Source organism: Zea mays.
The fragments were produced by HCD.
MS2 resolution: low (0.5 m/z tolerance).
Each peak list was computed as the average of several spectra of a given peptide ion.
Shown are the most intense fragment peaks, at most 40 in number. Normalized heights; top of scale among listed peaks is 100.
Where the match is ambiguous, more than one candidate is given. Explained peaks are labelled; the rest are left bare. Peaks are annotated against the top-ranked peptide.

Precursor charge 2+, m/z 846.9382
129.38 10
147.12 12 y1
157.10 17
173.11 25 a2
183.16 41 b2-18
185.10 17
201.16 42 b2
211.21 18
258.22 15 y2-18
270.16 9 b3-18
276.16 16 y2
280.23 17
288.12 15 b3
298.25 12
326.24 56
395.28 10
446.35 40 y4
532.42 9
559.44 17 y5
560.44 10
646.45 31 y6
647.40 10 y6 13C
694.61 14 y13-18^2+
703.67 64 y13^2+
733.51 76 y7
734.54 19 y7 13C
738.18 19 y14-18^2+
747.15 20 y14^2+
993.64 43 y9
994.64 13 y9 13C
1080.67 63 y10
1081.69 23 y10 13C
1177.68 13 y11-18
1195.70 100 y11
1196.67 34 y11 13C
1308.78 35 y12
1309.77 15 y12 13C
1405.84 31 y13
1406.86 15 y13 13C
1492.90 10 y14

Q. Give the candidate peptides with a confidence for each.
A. AESPLDSFLSSLGLEK (confidence 99%)

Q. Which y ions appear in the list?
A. y1, y2, y4, y5, y6, y7, y9, y10, y11, y12, y13 and y14.

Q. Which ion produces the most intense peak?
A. The annotation at m/z 1195.70 is y11, which stands for the last 11 residues (DSFLSSLGLEK), charge 1+.

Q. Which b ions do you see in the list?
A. b2 and b3.

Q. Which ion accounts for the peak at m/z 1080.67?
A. The signal at m/z 1080.67 corresponds to y10, namely the last 10 residues (SFLSSLGLEK), charge 1+.